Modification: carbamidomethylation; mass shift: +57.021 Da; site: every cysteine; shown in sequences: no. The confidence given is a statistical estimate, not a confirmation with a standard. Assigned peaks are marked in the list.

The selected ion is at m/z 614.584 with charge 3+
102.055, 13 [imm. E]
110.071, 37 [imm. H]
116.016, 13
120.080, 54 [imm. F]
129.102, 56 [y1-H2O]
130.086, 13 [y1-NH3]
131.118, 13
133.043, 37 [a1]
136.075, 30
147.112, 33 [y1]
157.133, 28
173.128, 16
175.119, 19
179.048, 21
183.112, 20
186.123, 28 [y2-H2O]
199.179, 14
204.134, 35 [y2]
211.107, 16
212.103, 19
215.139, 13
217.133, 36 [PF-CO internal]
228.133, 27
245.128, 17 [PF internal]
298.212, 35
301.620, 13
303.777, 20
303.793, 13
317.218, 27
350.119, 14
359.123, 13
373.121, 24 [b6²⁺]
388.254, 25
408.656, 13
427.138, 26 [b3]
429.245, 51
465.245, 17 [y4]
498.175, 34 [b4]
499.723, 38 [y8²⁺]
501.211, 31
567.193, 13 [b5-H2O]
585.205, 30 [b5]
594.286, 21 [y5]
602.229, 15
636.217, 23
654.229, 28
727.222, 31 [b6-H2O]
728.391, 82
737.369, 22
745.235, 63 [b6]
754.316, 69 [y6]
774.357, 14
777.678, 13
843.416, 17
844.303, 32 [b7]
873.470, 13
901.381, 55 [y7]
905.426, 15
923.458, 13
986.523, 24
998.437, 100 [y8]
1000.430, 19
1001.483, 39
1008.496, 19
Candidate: CEHASCVPFCENFGK
Reliability: very high
Chemical formula: C77H112N22O25S3
Monoisotopic mass: 1840.7331 Da
Intensity explained: 51%
Bonds covered: 11 of 14
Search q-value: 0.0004
Peptide ends: one end was not made by the enzyme
Order not shown by the fragments: C1-H3, N12-F13

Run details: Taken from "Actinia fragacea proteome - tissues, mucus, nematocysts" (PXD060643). The sample comes from Actinia fragacea. The sample: extract: SDT buffer protein extract, trypsin digest. Proteolytic enzyme: trypsin. MS instrument: Q Exactive HF | fragmentation: HCD.